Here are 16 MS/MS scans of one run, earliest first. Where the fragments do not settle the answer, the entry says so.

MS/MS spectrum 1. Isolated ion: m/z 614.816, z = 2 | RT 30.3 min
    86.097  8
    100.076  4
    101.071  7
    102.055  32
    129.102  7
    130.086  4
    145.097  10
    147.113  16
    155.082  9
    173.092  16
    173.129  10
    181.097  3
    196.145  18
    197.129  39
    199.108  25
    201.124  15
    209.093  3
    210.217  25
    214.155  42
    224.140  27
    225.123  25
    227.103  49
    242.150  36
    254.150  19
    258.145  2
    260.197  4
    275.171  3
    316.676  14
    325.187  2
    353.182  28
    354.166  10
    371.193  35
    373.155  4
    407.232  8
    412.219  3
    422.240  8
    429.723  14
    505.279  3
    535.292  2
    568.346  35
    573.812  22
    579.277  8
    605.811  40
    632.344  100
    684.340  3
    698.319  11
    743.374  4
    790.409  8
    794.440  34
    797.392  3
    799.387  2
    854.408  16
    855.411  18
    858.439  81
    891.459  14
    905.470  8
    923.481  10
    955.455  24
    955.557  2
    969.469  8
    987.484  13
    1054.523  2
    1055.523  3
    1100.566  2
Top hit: QLEPEPGAM(ox)LK
Probability correct: 99%
Next best: none found
Modifications: oxidation on M9
Elemental formula: C53H89N13O18S
Species: Synechocystis sp.
Neutral mass: 1227.617 Da
Stretches of unproven order: P4-E5, G7-A8
Fragment assignments:
    86.097  8 immonium L/I
    100.076  4 none
    101.071  7 a1
    102.055  32 immonium E
    129.102  7 y1-H2O
    130.086  4 y1-NH3
    145.097  10 none
    147.113  16 y1
    155.082  9 internal PG
    173.092  16 none
    173.129  10 none
    181.097  3 none
    196.145  18 none
    197.129  39 none
    199.108  25 internal EP-CO
    201.124  15 none
    209.093  3 internal EP-H2O
    210.217  25 none
    214.155  42 a2
    224.140  27 b2-H2O
    225.123  25 b2-NH3
    227.103  49 internal EP
    242.150  36 b2
    254.150  19 none
    258.145  2 none
    260.197  4 y2
    275.171  3 none
    316.676  14 y6++
    325.187  2 none
    353.182  28 b3-H2O
    354.166  10 b3-NH3
    371.193  35 b3
    373.155  4 internal PGAM(ox)
    407.232  8 y3
    412.219  3 none
    422.240  8 none
    429.723  14 y8++
    505.279  3 none
    535.292  2 y5
    568.346  35 y6-CH4SO
    573.812  22 none
    579.277  8 b5-H2O
    605.811  40 parent-H2O++
    632.344  100 y6
    684.340  3 none
    698.319  11 none
    743.374  4 y7-H2O
    790.409  8 none
    794.440  34 y8-CH4SO
    797.392  3 none
    799.387  2 none
    854.408  16 none
    855.411  18 none
    858.439  81 y8
    891.459  14 none
    905.470  8 none
    923.481  10 y9-CH4SO
    955.455  24 none
    955.557  2 none
    969.469  8 y9-H2O
    987.484  13 y9
    1054.523  2 none
    1055.523  3 none
    1100.566  2 y10
Probably co-isolated: ATVTGVEM(ox)FQK (2+, m/z 613.81): b2 173.09, y2 275.17, y3 422.24, y5 698.32, y6 797.39, y7 854.41, y8 955.46, y9 1054.52

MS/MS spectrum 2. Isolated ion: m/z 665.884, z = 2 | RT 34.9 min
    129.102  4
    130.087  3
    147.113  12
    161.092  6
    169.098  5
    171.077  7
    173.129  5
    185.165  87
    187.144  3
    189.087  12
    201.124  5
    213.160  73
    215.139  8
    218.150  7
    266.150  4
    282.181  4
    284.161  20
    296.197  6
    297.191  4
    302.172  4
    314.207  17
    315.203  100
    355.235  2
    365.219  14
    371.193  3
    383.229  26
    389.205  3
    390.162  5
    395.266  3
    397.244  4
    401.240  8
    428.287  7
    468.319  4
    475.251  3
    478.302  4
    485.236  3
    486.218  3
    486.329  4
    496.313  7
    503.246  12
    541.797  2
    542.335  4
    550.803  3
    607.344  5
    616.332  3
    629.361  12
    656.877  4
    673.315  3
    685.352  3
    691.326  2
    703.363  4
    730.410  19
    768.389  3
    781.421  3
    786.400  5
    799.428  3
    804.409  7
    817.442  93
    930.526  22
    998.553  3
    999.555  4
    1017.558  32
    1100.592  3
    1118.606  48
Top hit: none found
Neutral mass: 1329.753 Da

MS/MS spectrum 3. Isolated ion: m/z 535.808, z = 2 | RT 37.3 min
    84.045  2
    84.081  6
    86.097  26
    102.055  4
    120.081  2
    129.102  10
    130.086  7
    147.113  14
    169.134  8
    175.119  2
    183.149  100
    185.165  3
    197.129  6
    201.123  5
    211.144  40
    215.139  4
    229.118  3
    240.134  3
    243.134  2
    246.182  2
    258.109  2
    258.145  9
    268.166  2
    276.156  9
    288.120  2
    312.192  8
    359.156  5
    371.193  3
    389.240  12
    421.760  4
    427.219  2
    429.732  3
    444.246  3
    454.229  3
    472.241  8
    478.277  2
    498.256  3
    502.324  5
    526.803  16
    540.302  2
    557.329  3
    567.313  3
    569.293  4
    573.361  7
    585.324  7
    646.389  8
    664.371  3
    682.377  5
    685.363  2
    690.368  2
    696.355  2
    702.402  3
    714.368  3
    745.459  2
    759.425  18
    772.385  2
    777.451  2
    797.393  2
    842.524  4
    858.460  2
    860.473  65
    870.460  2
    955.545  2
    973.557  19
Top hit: PLTGEALLEK
Probability correct: 90%
Next best: none found
Modifications: none
Elemental formula: C48H83N11O16
Neutral mass: 1069.601 Da
Stretches of unproven order: none
Fragment assignments:
    84.045  2 immonium E-H2O
    84.081  6 immonium K-NH3
    86.097  26 immonium L/I
    102.055  4 immonium E
    120.081  2 none
    129.102  10 y1-H2O
    130.086  7 y1-NH3
    147.113  14 y1
    169.134  8 none
    175.119  2 none
    183.149  100 a2
    185.165  3 none
    197.129  6 internal LT-H2O
    201.123  5 none
    211.144  40 b2
    215.139  4 internal LT
    229.118  3 none
    240.134  3 none
    243.134  2 internal LE
    246.182  2 none
    258.109  2 internal GEA
    258.145  9 y2-H2O
    268.166  2 none
    276.156  9 y2
    288.120  2 internal TGE
    312.192  8 b3
    359.156  5 internal TGEA
    371.193  3 internal GEAL
    389.240  12 y3
    421.760  4 none
    427.219  2 none
    429.732  3 none
    444.246  3 none
    454.229  3 none
    472.241  8 none
    478.277  2 y9-H2O++
    498.256  3 b5
    502.324  5 y4
    526.803  16 parent-H2O++
    540.302  2 none
    557.329  3 none
    567.313  3 none
    569.293  4 b6
    573.361  7 y5
    585.324  7 none
    646.389  8 none
    664.371  3 b7-H2O
    682.377  5 b7
    685.363  2 none
    690.368  2 none
    696.355  2 none
    702.402  3 y6
    714.368  3 none
    745.459  2 none
    759.425  18 y7
    772.385  2 none
    777.451  2 b8-H2O
    797.393  2 none
    842.524  4 none
    858.460  2 none
    860.473  65 y8
    870.460  2 none
    955.545  2 y9-H2O
    973.557  19 y9

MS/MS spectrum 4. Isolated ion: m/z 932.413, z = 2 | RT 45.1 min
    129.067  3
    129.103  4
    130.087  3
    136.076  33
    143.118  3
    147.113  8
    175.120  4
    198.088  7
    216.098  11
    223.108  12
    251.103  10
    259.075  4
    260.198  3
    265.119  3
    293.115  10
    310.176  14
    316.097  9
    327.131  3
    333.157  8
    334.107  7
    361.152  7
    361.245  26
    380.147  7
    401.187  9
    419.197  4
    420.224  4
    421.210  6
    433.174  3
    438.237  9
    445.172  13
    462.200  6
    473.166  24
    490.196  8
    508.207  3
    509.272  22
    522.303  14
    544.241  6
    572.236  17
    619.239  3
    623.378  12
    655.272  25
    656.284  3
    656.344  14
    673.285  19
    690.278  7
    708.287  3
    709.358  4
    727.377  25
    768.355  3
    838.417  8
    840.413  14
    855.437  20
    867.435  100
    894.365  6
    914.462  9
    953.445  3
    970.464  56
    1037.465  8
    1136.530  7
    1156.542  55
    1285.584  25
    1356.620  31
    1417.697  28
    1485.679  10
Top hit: not identified
Neutral mass: 1862.811 Da

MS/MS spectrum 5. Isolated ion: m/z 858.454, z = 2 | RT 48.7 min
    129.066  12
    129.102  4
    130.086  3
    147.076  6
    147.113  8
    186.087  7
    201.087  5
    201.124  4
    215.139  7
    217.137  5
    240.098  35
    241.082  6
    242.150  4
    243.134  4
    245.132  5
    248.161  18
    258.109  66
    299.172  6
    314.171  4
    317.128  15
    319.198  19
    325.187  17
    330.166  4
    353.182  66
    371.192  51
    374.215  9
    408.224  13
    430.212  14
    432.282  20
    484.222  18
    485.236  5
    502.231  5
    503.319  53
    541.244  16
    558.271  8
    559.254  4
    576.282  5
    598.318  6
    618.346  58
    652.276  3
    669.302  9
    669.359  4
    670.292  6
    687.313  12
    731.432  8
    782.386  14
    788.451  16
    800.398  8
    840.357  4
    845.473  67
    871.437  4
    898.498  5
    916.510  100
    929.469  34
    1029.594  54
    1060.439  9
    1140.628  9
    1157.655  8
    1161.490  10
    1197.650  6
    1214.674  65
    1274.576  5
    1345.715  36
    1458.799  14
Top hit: none found
Neutral mass: 1714.893 Da
Seems to contain ions of: ELAELTGYEGNMDFK (2+, m/z 858.89): y1 147.11, b2 243.13, b3 314.17, y7 840.36, y9 1060.44, y10 1161.49, y11 1274.58

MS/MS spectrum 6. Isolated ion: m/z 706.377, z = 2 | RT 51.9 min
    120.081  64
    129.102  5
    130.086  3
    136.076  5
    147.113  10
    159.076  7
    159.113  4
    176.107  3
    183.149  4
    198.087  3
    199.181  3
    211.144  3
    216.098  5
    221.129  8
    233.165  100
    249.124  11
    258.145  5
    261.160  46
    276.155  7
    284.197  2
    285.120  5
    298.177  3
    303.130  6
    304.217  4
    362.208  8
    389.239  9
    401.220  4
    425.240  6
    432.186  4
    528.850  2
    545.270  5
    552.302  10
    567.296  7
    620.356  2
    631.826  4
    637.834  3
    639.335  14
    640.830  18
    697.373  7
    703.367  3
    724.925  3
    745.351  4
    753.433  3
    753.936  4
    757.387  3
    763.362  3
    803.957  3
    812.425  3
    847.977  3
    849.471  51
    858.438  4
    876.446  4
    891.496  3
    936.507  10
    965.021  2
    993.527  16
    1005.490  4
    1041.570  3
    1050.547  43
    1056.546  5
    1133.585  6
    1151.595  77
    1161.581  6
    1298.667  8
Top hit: no confident match
Neutral mass: 1410.739 Da

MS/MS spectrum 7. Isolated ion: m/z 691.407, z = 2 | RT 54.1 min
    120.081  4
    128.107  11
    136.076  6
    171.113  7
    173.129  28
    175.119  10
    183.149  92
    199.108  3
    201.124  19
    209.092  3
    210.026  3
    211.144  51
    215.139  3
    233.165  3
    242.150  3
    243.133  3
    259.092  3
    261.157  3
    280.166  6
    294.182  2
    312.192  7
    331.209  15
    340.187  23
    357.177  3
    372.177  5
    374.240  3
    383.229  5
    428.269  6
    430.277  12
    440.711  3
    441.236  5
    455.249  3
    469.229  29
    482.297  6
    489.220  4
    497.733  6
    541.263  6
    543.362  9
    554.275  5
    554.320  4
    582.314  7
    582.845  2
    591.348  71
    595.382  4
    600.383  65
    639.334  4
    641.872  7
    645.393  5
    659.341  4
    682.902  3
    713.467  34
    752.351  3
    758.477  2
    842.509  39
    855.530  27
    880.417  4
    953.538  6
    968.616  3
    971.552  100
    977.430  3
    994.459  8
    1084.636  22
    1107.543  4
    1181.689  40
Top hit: no peptide assigned
Neutral mass: 1380.799 Da

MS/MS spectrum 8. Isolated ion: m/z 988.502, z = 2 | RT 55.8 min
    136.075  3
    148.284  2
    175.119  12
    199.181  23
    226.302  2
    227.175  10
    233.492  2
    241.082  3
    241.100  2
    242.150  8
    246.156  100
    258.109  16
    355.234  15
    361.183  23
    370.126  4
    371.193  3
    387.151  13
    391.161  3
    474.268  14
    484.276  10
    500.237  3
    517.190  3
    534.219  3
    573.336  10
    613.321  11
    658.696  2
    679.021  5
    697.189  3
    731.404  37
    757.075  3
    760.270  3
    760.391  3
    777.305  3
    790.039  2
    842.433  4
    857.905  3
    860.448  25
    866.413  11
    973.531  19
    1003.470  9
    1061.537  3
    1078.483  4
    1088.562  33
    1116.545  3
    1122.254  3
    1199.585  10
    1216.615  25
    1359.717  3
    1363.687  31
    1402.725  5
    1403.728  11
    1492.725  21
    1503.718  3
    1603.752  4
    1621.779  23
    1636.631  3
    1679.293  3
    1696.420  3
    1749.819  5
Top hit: unidentified
Neutral mass: 1974.989 Da

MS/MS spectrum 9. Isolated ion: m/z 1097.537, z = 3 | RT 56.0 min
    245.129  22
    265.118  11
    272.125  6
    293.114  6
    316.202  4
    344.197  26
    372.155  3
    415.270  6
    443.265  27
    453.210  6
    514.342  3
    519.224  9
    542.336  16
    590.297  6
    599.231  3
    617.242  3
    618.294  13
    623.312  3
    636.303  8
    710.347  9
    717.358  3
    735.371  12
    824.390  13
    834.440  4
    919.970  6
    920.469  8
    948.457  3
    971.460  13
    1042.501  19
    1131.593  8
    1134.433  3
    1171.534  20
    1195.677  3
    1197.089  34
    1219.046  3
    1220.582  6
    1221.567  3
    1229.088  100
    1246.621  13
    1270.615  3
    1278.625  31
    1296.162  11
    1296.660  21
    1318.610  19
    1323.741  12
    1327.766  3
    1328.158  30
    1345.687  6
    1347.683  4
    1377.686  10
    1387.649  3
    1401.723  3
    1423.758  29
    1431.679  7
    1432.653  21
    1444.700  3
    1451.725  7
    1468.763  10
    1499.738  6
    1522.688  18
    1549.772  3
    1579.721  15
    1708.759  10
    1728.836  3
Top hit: EYPFVVVPTGTM(ox)DERDDQPQLSQLSLPGR
Probability correct: 90%
Next best: none found
Modifications: oxidation on M12
Elemental formula: C143H224N38O49S
Species: Synechocystis sp.
Neutral mass: 3289.589 Da
Stretches of unproven order: E1-Y2, P3-F4, P8-D13, E14-D17, P19-R29
Fragment assignments:
    245.129  22 internal PF
    265.118  11 a2
    272.125  6 none
    293.114  6 b2
    316.202  4 none
    344.197  26 internal PFV
    372.155  3 b3-H2O
    415.270  6 none
    443.265  27 internal PFVV
    453.210  6 none
    514.342  3 none
    519.224  9 b4-H2O
    542.336  16 internal PFVVV
    590.297  6 none
    599.231  3 none
    617.242  3 none
    618.294  13 b5-H2O
    623.312  3 none
    636.303  8 b5
    710.347  9 none
    717.358  3 b6-H2O
    735.371  12 b6
    824.390  13 none
    834.440  4 b7
    919.970  6 y16++
    920.469  8 y16++ isotope
    948.457  3 none
    971.460  13 none
    1042.501  19 y18-NH3++
    1131.593  8 none
    1134.433  3 none
    1171.534  20 none
    1195.677  3 y11
    1197.089  34 y22-CH4SO++
    1219.046  3 none
    1220.582  6 y22-NH3++
    1221.567  3 none
    1229.088  100 y22++
    1246.621  13 y23-CH4SO++
    1270.615  3 none
    1278.625  31 y23++
    1296.162  11 y24-CH4SO++
    1296.660  21 y24-CH4SO++ isotope
    1318.610  19 none
    1323.741  12 y12
    1327.766  3 none
    1328.158  30 y24++
    1345.687  6 y25-CH4SO++
    1347.683  4 none
    1377.686  10 y25++
    1387.649  3 none
    1401.723  3 none
    1423.758  29 none
    1431.679  7 none
    1432.653  21 none
    1444.700  3 none
    1451.725  7 none
    1468.763  10 none
    1499.738  6 y27++
    1522.688  18 none
    1549.772  3 none
    1579.721  15 none
    1708.759  10 none
    1728.836  3 none
Probably co-isolated: AEASEEFNFEAFNSGLYDR (2+, m/z 1098.48): b3 272.13, y3 453.21, b6 617.24, y5 623.31, y6 710.35, y7 824.39, y8 971.46, y10 1171.53, y11 1318.61, y12 1432.65, y13 1579.72, y14 1708.76

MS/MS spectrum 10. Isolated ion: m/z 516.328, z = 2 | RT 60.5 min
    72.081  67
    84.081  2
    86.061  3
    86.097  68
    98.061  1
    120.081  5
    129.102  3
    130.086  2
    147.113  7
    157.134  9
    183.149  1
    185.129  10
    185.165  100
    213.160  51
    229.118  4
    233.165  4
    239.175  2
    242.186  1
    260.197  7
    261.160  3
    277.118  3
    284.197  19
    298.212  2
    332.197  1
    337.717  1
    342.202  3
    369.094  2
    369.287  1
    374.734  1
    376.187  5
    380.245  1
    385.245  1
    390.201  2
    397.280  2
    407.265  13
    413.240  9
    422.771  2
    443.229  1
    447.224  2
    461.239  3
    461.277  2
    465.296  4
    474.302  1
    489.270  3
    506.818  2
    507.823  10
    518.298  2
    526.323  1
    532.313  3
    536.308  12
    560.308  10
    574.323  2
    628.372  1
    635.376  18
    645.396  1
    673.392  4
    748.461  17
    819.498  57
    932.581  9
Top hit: none found
Neutral mass: 1030.641 Da

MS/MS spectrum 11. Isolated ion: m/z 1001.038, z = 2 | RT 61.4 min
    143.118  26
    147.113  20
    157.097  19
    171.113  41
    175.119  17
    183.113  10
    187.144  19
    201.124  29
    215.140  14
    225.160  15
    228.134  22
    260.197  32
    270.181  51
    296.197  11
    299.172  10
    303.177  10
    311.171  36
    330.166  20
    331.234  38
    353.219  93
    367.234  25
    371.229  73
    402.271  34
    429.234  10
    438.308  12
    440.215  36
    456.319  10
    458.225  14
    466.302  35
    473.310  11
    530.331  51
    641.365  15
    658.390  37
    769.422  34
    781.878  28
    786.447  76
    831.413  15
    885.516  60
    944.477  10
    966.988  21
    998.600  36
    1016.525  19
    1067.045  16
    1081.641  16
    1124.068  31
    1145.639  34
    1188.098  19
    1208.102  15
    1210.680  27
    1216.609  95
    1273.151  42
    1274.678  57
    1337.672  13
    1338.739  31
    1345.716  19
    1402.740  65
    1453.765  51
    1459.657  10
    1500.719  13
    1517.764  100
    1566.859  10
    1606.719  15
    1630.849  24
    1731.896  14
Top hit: GLVTIDGAEM(ox)LVQQGAAALK
Probability correct: 99%
Next best: none found
Modifications: oxidation on M10
Elemental formula: C86H149N23O29S
Species: Synechocystis sp.
Neutral mass: 2000.061 Da
Stretches of unproven order: G1-L2
Fragment assignments:
    143.118  26 a2
    147.113  20 y1
    157.097  19 none
    171.113  41 b2
    175.119  17 none
    183.113  10 internal VT-H2O
    187.144  19 internal TI-CO
    201.124  29 internal VT
    215.140  14 internal TI
    225.160  15 none
    228.134  22 internal VQ
    260.197  32 y2
    270.181  51 b3
    296.197  11 none
    299.172  10 none
    303.177  10 none
    311.171  36 none
    330.166  20 internal TID
    331.234  38 y3
    353.219  93 b4-H2O
    367.234  25 none
    371.229  73 b4
    402.271  34 y4
    429.234  10 internal VTID
    438.308  12 none
    440.215  36 none
    456.319  10 none
    458.225  14 none
    466.302  35 b5-H2O
    473.310  11 y5
    530.331  51 y6
    641.365  15 y7-NH3
    658.390  37 y7
    769.422  34 y8-NH3
    781.878  28 none
    786.447  76 y8
    831.413  15 none
    885.516  60 y9
    944.477  10 none
    966.988  21 none
    998.600  36 y10
    1016.525  19 none
    1067.045  16 none
    1081.641  16 y11-CH4SO
    1124.068  31 none
    1145.639  34 y11
    1188.098  19 none
    1208.102  15 none
    1210.680  27 y12-CH4SO
    1216.609  95 none
    1273.151  42 none
    1274.678  57 y12
    1337.672  13 none
    1338.739  31 y14-CH4SO
    1345.716  19 y13
    1402.740  65 y14
    1453.765  51 y15-CH4SO
    1459.657  10 none
    1500.719  13 none
    1517.764  100 y15
    1566.859  10 y16-CH4SO
    1606.719  15 none
    1630.849  24 y16
    1731.896  14 y17

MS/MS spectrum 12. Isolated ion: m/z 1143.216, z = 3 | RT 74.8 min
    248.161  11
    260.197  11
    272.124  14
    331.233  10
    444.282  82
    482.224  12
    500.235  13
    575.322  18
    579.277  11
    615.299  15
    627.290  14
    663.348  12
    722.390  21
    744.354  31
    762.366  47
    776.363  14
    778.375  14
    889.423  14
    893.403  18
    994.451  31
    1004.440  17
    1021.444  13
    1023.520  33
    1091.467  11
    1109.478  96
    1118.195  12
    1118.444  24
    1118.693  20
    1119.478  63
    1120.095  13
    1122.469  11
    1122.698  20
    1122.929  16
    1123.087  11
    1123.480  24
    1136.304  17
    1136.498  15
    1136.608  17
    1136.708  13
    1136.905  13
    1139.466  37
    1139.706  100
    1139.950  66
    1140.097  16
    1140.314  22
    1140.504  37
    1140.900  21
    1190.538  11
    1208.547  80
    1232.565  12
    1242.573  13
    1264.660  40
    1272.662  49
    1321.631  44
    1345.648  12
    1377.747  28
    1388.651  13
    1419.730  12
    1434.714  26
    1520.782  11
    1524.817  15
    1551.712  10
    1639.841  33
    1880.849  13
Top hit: EVGDLTFPLC(cam)QQYVDDILLVDTDDTC(cam)AAIK
Probability correct: 99%
Next best: none found
Modifications: carbamidomethylation on C10 and carbamidomethylation on C26
Elemental formula: C149H235N35O53S2
Species: Synechocystis sp.
Neutral mass: 3426.626 Da
Stretches of unproven order: E1-T6, P8-Q12, T25-A27, I29-K30
Fragment assignments:
    248.161  11 none
    260.197  11 y2
    272.124  14 internal VGD
    331.233  10 y3
    444.282  82 none
    482.224  12 none
    500.235  13 none
    575.322  18 none
    579.277  11 none
    615.299  15 b6
    627.290  14 internal PLC(cam)QQ
    663.348  12 y6
    722.390  21 none
    744.354  31 b7-H2O
    762.366  47 b7
    776.363  14 none
    778.375  14 y7
    889.423  14 y16++
    893.403  18 y8
    994.451  31 y9
    1004.440  17 none
    1021.444  13 none
    1023.520  33 none
    1091.467  11 y10-H2O
    1109.478  96 y10
    1118.195  12 none
    1118.444  24 none
    1118.693  20 none
    1119.478  63 none
    1120.095  13 none
    1122.469  11 none
    1122.698  20 none
    1122.929  16 none
    1123.087  11 none
    1123.480  24 none
    1136.304  17 none
    1136.498  15 none
    1136.608  17 none
    1136.708  13 none
    1136.905  13 none
    1139.466  37 none
    1139.706  100 none
    1139.950  66 none
    1140.097  16 none
    1140.314  22 none
    1140.504  37 none
    1140.900  21 none
    1190.538  11 y11-H2O
    1208.547  80 y11
    1232.565  12 none
    1242.573  13 b11-H2O
    1264.660  40 none
    1272.662  49 none
    1321.631  44 y12
    1345.648  12 none
    1377.747  28 none
    1388.651  13 b12
    1419.730  12 none
    1434.714  26 y13
    1520.782  11 none
    1524.817  15 none
    1551.712  10 b13
    1639.841  33 none
    1880.849  13 b16
Probably co-isolated: DENSSLDFLQIDSVFMPVTK (2+, m/z 1143.06): y2 248.16, y4 444.28, y5 575.32, y6 722.39, b9 1021.44, y9 1023.52, y10 1136.61, y11 1264.66, y12 1377.75, y13 1524.82, y14 1639.84

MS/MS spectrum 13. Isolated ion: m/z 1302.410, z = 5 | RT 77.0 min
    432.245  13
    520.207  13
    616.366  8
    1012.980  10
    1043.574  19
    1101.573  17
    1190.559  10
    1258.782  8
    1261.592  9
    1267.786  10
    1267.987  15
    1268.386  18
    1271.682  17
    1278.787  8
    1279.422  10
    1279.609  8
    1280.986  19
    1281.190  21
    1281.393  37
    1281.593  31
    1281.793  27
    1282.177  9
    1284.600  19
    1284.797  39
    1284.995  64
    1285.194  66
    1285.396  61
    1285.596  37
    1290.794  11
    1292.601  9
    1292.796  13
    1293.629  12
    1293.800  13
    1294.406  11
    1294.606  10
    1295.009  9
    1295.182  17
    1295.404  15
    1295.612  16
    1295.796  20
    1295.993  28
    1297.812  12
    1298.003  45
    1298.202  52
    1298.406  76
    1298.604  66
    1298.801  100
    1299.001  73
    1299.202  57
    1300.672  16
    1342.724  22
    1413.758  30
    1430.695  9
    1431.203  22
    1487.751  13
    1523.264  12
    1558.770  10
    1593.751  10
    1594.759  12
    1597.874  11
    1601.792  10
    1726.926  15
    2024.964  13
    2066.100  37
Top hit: unassigned
Neutral mass: 6507.014 Da

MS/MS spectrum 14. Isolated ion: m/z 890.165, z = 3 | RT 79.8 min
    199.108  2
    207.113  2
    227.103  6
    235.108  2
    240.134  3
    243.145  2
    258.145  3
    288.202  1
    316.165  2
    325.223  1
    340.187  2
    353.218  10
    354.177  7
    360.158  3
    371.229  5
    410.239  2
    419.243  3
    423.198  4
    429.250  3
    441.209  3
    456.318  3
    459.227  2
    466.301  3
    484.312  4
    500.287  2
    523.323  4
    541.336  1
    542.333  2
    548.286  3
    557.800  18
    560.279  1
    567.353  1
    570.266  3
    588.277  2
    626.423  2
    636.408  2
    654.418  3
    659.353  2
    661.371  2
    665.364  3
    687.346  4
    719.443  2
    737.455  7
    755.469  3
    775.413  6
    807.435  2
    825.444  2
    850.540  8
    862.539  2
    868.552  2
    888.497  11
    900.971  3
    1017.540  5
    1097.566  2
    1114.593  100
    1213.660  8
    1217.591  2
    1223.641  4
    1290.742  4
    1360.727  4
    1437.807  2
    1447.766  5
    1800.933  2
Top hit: GLSILGLTLPAGQSFVPELNLEMLR
Probability correct: 99%
Next best: none found
Modifications: none
Elemental formula: C121H202N30O35S
Species: Synechocystis sp.
Neutral mass: 2667.473 Da
Stretches of unproven order: G1-S3, P10-Q13, L24-R25
Fragment assignments:
    199.108  2 internal PE-CO
    207.113  2 internal SF-CO
    227.103  6 internal PE
    235.108  2 internal SF
    240.134  3 b3-H2O
    243.145  2 none
    258.145  3 b3
    288.202  1 y2
    316.165  2 none
    325.223  1 none
    340.187  2 internal PEL
    353.218  10 b4-H2O
    354.177  7 internal PAGQ
    360.158  3 none
    371.229  5 b4
    410.239  2 none
    419.243  3 y3
    423.198  4 none
    429.250  3 none
    441.209  3 internal PAGQS
    456.318  3 a5
    459.227  2 none
    466.301  3 b5-H2O
    484.312  4 b5
    500.287  2 none
    523.323  4 b6-H2O
    541.336  1 b6
    542.333  2 none
    548.286  3 y4
    557.800  18 y9++
    560.279  1 none
    567.353  1 none
    570.266  3 none
    588.277  2 internal PAGQSF
    626.423  2 a7
    636.408  2 b7-H2O
    654.418  3 b7
    659.353  2 none
    661.371  2 y5
    665.364  3 none
    687.346  4 none
    719.443  2 none
    737.455  7 b8-H2O
    755.469  3 b8
    775.413  6 y6
    807.435  2 none
    825.444  2 none
    850.540  8 b9-H2O
    862.539  2 none
    868.552  2 b9
    888.497  11 y7
    900.971  3 y16++
    1017.540  5 y8
    1097.566  2 y9-NH3
    1114.593  100 y9
    1213.660  8 y10
    1217.591  2 none
    1223.641  4 none
    1290.742  4 b14-H2O
    1360.727  4 y11
    1437.807  2 b15-H2O
    1447.766  5 y12
    1800.933  2 y16

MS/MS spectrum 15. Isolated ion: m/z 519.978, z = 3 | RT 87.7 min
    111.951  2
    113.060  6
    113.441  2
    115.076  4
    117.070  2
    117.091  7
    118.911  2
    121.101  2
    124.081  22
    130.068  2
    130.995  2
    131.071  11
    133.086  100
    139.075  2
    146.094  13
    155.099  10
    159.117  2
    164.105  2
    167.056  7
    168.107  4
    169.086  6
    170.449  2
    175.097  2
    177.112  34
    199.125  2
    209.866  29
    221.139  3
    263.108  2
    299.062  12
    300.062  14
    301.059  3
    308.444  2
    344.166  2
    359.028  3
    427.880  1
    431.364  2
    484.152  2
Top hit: none found
Neutral mass: 1556.912 Da

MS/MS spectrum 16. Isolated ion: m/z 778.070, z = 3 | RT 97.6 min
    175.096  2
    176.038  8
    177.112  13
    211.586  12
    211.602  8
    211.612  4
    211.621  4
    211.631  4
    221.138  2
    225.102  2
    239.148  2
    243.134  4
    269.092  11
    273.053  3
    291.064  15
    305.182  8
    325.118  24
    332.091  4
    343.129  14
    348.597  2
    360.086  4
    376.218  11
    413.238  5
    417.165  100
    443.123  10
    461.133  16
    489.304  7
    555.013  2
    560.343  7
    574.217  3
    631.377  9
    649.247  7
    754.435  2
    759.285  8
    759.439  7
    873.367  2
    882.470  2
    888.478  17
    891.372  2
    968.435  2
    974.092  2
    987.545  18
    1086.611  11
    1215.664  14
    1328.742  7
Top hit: no reliable match
Neutral mass: 2331.188 Da

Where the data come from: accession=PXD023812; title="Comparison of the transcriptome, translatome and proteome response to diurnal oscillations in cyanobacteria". Sample from Synechocystis sp. PCC 6803 substr. GT-I. The study asks why oscillating transcription under day-night cycles does not translate into oscillating protein levels in cyanobacteria. Synechocystis sp. PCC 6803 was grown in a turbidostat photobioreactor under an artificial sinusoidal day-night light regime and sampled at five diurnal time points in duplicate. The runs are the shotgun proteomics layer of a transcriptome, translatome and proteome comparison. Conditions of this sample: strain: PCC 6803 substrain GT-I; material: cells; medium: BG-11; setting: turbidostat photobioreactor, artificial day-night light regime, 7% CO2. Proteins were proteolysed with trypsin. Tandem mass spectra were obtained on Q Exactive HF by means of HCD fragmentation.